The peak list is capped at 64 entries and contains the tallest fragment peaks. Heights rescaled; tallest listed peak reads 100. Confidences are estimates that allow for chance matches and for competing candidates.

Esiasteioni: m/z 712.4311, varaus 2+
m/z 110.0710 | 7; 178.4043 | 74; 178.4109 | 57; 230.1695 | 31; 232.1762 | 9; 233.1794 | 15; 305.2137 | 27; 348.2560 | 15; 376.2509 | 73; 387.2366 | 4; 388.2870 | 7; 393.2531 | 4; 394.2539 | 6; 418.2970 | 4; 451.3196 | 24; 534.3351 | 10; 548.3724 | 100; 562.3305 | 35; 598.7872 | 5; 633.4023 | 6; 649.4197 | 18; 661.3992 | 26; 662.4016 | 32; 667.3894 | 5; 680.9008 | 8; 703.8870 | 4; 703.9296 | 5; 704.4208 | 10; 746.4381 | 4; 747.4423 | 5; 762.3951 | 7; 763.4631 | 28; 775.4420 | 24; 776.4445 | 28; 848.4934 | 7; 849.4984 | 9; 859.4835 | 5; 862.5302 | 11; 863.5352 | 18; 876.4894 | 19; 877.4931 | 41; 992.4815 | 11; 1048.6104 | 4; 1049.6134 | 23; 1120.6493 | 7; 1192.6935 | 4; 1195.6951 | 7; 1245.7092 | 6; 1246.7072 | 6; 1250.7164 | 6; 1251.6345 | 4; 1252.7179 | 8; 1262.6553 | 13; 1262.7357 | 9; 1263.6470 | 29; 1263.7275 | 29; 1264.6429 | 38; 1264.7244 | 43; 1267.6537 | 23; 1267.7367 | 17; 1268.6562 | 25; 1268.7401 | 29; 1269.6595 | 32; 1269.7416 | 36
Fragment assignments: 451.3196: y1 +K(+304.21); 548.3724: y2 +P; 649.4197: y3 +T; 763.4631: y4 +N; 862.5302: y5 +V; 1048.6104: y6 +W; 376.2509: b1 +(+304.21)-A; 562.3305: b2 +W; 661.3992: b3 +V; 775.4420: b4 +N; 876.4894: b5 +T; 746.4381: y4-NH3; 348.2560: a1; 534.3351: a2; 633.4023: a3; 747.4423: a4; 848.4934: a5; 305.2137: tag ion
Likeliest peptide: (+304.21)-AWVNTPK(+304.21)
Match confidence: 99%
Modified residues: a TMTpro tag on the N-terminus and a TMTpro tag on K7; Chemical formula: C54[13C]14H108N12[15N]4O16; Cleavages seen: 6 of 6; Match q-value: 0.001; Cleavage: one end was not made by the enzyme

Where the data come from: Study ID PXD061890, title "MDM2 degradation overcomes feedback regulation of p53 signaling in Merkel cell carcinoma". In terms of species, the sample is from Homo sapiens. Proteolysis was carried out with trypsin. Setup: Orbitrap Fusion Lumos, HCD.